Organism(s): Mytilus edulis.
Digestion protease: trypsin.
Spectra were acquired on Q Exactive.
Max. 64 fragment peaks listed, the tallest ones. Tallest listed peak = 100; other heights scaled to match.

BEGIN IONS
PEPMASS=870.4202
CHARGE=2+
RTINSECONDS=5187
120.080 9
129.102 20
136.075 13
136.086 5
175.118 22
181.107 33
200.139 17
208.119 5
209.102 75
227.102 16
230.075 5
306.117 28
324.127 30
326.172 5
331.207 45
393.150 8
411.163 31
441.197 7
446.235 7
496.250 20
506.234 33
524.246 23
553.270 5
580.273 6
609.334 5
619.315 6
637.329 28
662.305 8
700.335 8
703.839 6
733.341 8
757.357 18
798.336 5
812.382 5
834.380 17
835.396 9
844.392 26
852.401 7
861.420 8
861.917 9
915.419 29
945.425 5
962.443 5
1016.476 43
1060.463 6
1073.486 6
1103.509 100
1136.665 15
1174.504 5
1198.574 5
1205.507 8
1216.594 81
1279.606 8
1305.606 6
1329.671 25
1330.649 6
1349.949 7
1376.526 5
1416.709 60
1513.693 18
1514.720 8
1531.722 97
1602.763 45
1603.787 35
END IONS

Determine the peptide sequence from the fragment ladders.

The precursor is at m/z 870.4202, its charge is 2+, and its neutral mass is 1738.826 Da.

y ladder as read from the C-terminus, with water plus a proton (19.018) as the base:
y1 175.118: +156.100 = R
y(n) 553.270: +378.152 = an unassigned stretch
y(n) 700.335: +147.065 = F
y(n) 757.357: +57.022 = G
y(n) 844.392: +87.035 = S
y(n) 915.419: +71.027 = A
y(n) 1016.476: +101.057 = T
y(n) 1103.509: +87.033 = S
y(n) 1216.594: +113.085 = L/I
y(n) 1329.671: +113.077 = L/I
y(n) 1416.709: +87.038 = S
y(n) 1531.722: +115.013 = D
y(n) 1602.763: +71.041 = A
Subtract the last y ion from the whole peptide (MH+): 137.07 = H

b series, N-terminal end first, starting from the mass of a proton (1.007):
b2 209.102: +208.095 = maybe A + H; order not shown
b3 324.127: +115.025 = D
b4 411.163: +87.036 = S
b5 524.246: +113.083 = L/I
b6 637.329: +113.083 = L/I

Reading, N- to C-terminus: HADSLLSTASGF[378.152]R (unresolved stretches are given as masses). L stands for leucine or isoleucine, which have the same mass.

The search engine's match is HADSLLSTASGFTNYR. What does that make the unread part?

Gap 378.152 -> TNY (378.154)
Total: 1738.827 Da calculated, 1738.826 Da from the precursor.

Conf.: 99%
Ions assigned: [(120.080, "immonium F"), (136.075, "immonium Y"), (175.118, "y1"), (181.107, "a2"), (209.102, "b2"), (306.117, "b3-H2O"), (324.127, "b3"), (393.150, "b4-H2O"), (411.163, "b4"), (496.250, "a5"), (506.234, "b5-H2O"), (524.246, "b5"), (553.270, "y4"), (609.334, "a6"), (619.315, "b6-H2O"), (637.329, "b6"), (700.335, "y5"), (757.357, "y6"), (844.392, "y7"), (861.420, "precursor-H2O 2+"), (861.917, "precursor-NH3 2+"), (915.419, "y8"), (1016.476, "y9"), (1103.509, "y10"), (1198.574, "y11-H2O"), (1216.594, "y11"), (1329.671, "y12"), (1416.709, "y13"), (1514.720, "y14-NH3"), (1531.722, "y14"), (1602.763, "y15")]